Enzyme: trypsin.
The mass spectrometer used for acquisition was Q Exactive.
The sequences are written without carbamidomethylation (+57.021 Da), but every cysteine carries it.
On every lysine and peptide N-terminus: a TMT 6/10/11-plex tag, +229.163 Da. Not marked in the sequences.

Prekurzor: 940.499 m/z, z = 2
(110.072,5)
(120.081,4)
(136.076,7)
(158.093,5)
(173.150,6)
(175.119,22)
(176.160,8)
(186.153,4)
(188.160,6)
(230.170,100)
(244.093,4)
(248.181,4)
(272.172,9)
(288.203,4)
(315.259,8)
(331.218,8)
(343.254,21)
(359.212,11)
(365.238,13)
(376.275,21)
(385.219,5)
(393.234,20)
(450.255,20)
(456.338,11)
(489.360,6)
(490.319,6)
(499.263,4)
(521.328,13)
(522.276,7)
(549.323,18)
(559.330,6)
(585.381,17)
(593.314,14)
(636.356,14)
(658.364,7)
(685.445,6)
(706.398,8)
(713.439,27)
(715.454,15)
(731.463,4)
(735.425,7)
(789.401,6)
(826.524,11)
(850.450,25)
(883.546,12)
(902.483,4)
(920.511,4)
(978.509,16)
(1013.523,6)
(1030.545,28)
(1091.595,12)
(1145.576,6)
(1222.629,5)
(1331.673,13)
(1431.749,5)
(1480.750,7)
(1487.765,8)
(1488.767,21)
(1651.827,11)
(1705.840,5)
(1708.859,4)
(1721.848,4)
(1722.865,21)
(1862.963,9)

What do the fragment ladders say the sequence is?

The precursor ion (m/z 940.499, charge 2+) has a neutral mass of 1878.983 Da.

In the y series, reading runs from the C-terminus and begins at water plus a proton (19.018):
y1 175.119: +156.101 = R
y2 288.203: +113.084 = L/I
y(n) 658.364: +370.161 = an unresolved gap
y(n) 789.401: +131.037 = M
y(n) 902.483: +113.082 = L/I
y(n) 1030.545: +128.062 = Q
y(n) 1145.576: +115.031 = D
y(n) 1331.673: +186.097 = maybe W, or S + V; order not shown
y(n) 1487.765: +156.092 = maybe R, or G + V; order not shown
MH+ - last y ion: 392.23 = Y with the terminal +229.16

The b series goes from the N-terminus, and its starting value is a proton (1.007):
b1 393.234: +392.227 = Y with the terminal +229.16
b2 450.255: +57.021 = G
b3 549.323: +99.068 = V
b4 636.356: +87.033 = S
b5 735.425: +99.069 = V
b6 850.450: +115.025 = D
b7 978.509: +128.059 = Q
b8 1091.595: +113.086 = L/I
b9 1222.629: +131.034 = M

What the steps support is YGVSVDQLM(370.161 Da)LR; they leave the rest open. Any L could be I.

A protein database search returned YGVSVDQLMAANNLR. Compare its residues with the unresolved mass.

AANN accounts for the 370.161 gap (calc. 370.160).
The whole peptide comes to 1878.982 Da, against 1878.983 measured.

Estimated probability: 0.99
Fragment ions:
230.170 tag ion
1030.545 y9
850.450 b6
175.119 y1
450.255 b2
393.234 b1
549.323 b3
978.509 b7
636.356 b4
521.328 a3
365.238 a1
1331.673 y12
1091.595 b8
1487.765 y14
136.076 Imm-Y
735.425 b5
658.364 y6
1145.576 y10
789.401 y7
1013.523 y9-NH3
1222.629 b9
158.093 y1-NH3
385.219 y3-NH3
499.263 y4-NH3
288.203 y2
902.483 y8